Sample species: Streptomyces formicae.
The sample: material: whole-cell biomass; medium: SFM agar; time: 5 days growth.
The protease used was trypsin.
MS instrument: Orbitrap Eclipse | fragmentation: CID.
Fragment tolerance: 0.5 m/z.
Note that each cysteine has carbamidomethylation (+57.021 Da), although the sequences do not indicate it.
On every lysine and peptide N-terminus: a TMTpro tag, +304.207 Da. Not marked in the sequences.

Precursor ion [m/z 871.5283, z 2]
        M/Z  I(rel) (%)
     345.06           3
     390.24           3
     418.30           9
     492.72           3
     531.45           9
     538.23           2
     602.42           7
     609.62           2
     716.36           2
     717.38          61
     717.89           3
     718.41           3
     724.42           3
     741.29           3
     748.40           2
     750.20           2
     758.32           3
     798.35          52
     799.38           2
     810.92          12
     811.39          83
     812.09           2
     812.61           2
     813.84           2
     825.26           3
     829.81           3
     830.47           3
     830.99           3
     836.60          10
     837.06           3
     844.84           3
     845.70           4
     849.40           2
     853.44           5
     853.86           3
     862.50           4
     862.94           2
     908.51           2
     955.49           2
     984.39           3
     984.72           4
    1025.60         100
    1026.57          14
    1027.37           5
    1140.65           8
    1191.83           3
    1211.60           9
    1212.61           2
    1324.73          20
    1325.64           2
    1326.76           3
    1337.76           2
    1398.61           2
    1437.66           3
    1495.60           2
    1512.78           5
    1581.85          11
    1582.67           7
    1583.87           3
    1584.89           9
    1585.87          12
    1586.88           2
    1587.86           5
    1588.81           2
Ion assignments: y7 (758.32), y10 (1025.60), y11 (1140.65), y12 (1211.60), y13 (1324.73), b1 (418.30), b2 (531.45), b3 (602.42), b4 (717.38), b7 (984.72), b10 (1326.76), a1 (390.24), p-H2O++ (862.50), y10 isotope (1026.57), y12 isotope (1212.61), y13 isotope (1325.64)
ID: LLADPAVQLTALGR
Match probability: 0.99
Calculated monoisotopic mass: 1741.0423 Da; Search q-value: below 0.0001; Protein: Putative reductase (KY5_5288, A0A291QFL4); Location: 20-33; Residues the ladder does not order: P5-V7, Q8-T10, A11-R14